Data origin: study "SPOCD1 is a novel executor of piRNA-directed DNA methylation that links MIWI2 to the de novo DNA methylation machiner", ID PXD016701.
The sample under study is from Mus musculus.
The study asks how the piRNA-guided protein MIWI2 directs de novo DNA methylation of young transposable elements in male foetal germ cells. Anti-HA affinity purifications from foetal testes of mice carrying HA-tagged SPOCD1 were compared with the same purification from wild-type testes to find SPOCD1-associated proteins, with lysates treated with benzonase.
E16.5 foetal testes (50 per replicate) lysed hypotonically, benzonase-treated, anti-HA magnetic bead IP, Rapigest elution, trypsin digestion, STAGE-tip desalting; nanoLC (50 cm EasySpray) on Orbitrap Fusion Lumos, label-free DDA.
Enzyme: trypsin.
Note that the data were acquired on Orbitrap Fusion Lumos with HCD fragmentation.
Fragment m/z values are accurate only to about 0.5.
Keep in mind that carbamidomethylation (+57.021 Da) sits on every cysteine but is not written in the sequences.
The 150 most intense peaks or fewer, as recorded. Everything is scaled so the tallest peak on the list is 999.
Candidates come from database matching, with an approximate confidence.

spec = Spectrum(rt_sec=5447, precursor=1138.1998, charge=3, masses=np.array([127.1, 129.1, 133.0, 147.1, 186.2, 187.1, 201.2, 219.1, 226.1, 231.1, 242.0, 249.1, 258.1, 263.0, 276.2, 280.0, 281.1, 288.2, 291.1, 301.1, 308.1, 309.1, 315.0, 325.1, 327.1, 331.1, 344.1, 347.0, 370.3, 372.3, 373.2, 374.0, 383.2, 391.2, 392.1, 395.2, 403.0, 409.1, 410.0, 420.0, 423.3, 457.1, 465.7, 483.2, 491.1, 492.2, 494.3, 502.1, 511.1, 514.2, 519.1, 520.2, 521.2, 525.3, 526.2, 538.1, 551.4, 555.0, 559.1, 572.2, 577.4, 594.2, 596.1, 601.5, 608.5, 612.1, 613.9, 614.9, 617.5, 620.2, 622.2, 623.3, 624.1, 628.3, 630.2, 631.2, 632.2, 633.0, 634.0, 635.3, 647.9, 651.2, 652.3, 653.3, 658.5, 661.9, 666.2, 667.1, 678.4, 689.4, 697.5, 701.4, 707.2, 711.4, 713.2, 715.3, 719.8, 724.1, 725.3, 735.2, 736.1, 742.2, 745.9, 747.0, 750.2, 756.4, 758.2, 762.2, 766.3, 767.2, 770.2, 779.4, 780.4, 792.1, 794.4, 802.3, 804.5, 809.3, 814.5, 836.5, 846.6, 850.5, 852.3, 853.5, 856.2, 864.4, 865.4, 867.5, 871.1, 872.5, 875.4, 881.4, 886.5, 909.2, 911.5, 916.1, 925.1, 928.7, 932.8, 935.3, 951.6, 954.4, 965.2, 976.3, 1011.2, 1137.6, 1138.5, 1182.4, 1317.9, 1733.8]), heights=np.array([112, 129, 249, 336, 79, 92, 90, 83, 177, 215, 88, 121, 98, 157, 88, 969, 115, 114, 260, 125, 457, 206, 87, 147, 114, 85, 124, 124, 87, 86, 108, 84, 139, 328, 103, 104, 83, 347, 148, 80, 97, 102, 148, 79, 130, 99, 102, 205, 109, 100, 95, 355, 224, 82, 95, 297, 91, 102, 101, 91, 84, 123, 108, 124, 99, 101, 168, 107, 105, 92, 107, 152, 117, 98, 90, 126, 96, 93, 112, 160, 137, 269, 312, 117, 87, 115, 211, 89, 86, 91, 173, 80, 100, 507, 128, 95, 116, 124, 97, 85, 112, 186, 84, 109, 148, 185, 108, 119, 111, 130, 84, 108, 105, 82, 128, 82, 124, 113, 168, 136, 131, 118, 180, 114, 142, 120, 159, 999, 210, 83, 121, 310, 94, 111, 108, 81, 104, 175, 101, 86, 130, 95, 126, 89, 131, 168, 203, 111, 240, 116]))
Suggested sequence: CFTEIQGENVTLGDDPSQPQTTISKDQFEK, 0.99
Error: -0.0 ppm
Cleavages seen: 16 of 29
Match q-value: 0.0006
Order not fixed by the main ion series: C1-F2, G7-E8, N9-L12, G13-D14, P16-Q18, P19-I23, F28-E29
Labelled peaks:
mz,ion
147.1,y1
423.3,y3
551.4,y4
666.2,y5
794.4,y6
881.4,y7
711.4,y12²⁺
1733.8,y15
867.5,y15²⁺
925.1,y16²⁺
1011.2,y18²⁺
1317.9,y24²⁺
308.1,b2
409.1,b3
538.1,b4
651.2,b5
779.4,b6
965.2,b8
483.2,b8²⁺
129.1,y1-H2O
258.1,y2-H2O
391.2,b3-H2O
520.2,b4-H2O
762.2,b6-NH3
133.0,a1
280.0,a2
276.2,y2 or y4²⁺
392.1,b3-H2O iso1
667.1,y5 iso1